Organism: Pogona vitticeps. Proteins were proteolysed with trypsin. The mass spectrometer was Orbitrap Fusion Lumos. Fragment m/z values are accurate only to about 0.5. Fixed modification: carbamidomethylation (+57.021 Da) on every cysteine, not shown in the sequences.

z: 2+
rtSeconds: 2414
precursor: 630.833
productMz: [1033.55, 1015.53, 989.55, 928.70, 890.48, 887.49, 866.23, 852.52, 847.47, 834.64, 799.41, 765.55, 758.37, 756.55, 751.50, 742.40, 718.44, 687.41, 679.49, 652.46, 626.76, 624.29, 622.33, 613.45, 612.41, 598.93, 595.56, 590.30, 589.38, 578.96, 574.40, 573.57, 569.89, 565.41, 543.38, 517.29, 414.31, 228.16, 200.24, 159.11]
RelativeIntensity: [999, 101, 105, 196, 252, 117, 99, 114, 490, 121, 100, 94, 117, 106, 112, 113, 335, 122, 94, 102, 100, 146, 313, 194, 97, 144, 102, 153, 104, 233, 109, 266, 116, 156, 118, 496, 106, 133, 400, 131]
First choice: unidentified
Measured neutral mass: 1259.651 Da